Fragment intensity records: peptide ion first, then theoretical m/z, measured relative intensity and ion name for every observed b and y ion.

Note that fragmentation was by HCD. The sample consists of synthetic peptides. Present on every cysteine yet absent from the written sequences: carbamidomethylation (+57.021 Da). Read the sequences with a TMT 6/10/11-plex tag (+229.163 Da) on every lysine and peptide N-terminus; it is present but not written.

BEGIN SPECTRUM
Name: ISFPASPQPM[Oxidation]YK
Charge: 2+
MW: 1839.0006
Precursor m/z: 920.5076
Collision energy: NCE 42
# Peak m/z;INTENSITY;label
343.2543;69;b1
376.2757;38;y1
430.2863;100;b2
539.3391;27;y2
577.3547;49;b3
674.4075;6;b4
745.4446;15;b5
783.4272;7;y4
832.4766;15;b6
1008.5386;1;y6
1057.5880;5;b8
END SPECTRUM

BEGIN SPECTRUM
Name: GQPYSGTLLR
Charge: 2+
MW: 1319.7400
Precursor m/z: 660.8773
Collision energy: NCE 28
# Peak m/z;INTENSITY;label
175.1190;88;y1
287.1917;30;b1
288.2030;7;y2
401.2871;3;y3
415.2502;100;b2
502.3347;2;y4
512.3030;2;b3
559.3562;5;y5
646.3882;11;y6
675.3663;13;b4
762.3984;6;b5
809.4516;4;y7
819.4199;4;b6
906.5043;37;y8
920.4675;13;b7
1033.5516;14;b8
1034.5629;15;y9
1146.6356;14;b9
END SPECTRUM

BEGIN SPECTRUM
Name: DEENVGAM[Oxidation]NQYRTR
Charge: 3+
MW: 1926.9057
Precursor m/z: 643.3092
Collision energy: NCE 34
# Peak m/z;INTENSITY;label
175.1190;67;y1
603.2823;67;b3
717.3253;100;b4
END SPECTRUM